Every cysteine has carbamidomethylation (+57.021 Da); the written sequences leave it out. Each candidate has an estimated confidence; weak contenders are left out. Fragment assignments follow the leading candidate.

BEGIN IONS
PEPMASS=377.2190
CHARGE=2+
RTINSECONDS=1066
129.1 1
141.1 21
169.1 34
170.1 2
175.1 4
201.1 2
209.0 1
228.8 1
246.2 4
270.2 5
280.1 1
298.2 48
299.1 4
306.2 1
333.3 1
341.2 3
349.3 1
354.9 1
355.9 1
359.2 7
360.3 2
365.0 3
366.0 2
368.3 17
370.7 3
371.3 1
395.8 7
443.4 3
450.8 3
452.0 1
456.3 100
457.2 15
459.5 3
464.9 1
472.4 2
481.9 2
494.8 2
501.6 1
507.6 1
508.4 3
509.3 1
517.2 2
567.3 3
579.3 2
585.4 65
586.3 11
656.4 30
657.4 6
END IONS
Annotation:
y1	175.1
y2	246.2
y3	359.2
y4	456.3
y5	585.4
y6	656.4
b2	169.1
b3	298.2
b5	508.4
y3-H2O	341.2
y5-H2O	567.3
a2	141.1
a3	270.2
precursor-H2O 2+	368.3
y3 isotope	360.3
y4 isotope	457.2
b5 isotope	509.3
y5 isotope	586.3
y6 isotope	657.4
Peptide matches:
1. PAEPLAR, probability 99%
Precursor error: +7.1 ppm
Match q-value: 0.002
Measured neutral mass: 752.423 Da
Stretches of unproven order: none

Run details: The sample: run type: standard; material: synthetic tryptic peptide pool. Which instrument and fragmentation? Orbitrap Fusion ETD and CID. Expect fragment mass errors of up to 0.5 m/z. Material: synthetic peptides.